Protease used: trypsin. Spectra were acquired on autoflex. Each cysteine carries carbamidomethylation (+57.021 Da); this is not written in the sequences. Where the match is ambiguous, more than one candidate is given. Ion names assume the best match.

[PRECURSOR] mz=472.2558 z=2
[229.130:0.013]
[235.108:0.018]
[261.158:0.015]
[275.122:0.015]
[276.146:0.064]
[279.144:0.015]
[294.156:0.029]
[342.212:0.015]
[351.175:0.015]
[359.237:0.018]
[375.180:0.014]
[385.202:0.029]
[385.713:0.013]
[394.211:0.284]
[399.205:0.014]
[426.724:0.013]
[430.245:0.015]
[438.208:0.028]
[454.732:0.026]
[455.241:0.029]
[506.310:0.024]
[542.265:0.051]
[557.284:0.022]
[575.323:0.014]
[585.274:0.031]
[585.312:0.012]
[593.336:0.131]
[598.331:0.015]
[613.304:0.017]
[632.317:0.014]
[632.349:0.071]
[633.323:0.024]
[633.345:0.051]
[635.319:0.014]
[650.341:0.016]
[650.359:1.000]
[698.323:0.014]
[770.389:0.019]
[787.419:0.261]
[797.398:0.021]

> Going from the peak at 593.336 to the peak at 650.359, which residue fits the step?
Measured gap 57.023 versus residue mass 57.021: a match to glycine (G).

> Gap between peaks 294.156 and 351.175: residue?
Spacing 57.019 -> glycine (G), residue mass 57.021.

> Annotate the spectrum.
y3 = 359.24, y4 = 506.31, y5 = 593.34, y6 = 650.36, y7 = 787.42, y7++ = 394.21, b3 = 294.16, b4 = 351.18, b5 = 438.21, b6 = 585.27, b8++ = 385.20, y2-NH3 = 229.13, y3-NH3 = 342.21, y5-H2O = 575.32, y6-H2O = 632.35, y7-NH3 = 770.39, b3-H2O = 276.15, a6 = 557.28, internal SF = 235.11, internal FL = 261.16

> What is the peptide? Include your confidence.
GVHGSFLAR
Match confidence: secure, 99%

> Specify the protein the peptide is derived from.
Tyrosine-protein phosphatase non-receptor type 6 (PTPN6, P29350), residues 22 to 30.

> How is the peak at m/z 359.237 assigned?
m/z 359.237 is y3: the last 3 residues (LAR), charge 1+.

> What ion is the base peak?
mz=650.359; ion=y6; description=the last 6 residues (GSFLAR), charge 1+

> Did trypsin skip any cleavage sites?
The peptide contains none.